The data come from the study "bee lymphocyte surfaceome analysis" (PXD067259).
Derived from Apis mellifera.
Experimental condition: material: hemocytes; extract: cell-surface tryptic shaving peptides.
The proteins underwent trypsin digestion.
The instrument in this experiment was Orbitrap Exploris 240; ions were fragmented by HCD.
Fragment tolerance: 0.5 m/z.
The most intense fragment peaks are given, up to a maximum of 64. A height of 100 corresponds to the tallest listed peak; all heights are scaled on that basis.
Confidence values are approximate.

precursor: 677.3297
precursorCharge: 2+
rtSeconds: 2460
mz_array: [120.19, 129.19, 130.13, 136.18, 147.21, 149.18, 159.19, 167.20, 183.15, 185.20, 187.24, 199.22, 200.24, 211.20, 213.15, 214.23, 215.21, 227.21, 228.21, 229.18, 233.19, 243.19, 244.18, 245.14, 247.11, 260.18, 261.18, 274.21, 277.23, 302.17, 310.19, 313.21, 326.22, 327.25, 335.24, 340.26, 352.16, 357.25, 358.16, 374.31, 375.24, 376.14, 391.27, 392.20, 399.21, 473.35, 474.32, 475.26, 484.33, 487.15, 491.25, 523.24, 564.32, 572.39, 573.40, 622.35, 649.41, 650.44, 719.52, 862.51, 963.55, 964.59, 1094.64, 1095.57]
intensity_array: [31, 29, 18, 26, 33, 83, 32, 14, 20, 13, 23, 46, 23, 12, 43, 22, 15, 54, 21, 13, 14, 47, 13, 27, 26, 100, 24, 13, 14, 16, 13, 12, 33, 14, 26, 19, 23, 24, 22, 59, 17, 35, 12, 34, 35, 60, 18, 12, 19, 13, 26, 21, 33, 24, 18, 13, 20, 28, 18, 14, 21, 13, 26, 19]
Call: MQMDEFVVNLK
Estimated probability: 99%
Also possible: none close
PTMs: none; Share of listed intensity explained: 33%; Bonds covered: 7 of 10; From protein: Hexamerin 70b (Hex70b, Q6J4Q1); Protein positions: 539-549; Taxon: Apis mellifera; Termini: one end was not made by the enzyme; Order taken from the database: M1-Q2, D4-E5, N9-L10
Fragment assignments: imm F at 120.19 | y(1)-H2O at 129.19 | y(1) at 147.21 | b(2)-NH3 at 243.19 | b(2) or y(2) at 260.18 | y(3)-NH3 at 357.25 | y(3) at 374.31 | y(3)+i at 375.24 | b(3) at 391.27 | y(4) at 473.35 | y(4)+i at 474.32 | y(5) at 572.39 | y(6) at 719.52 | y(8) at 963.55 | y(8)+i at 964.59 | y(9) at 1094.64 | y(9)+i at 1095.57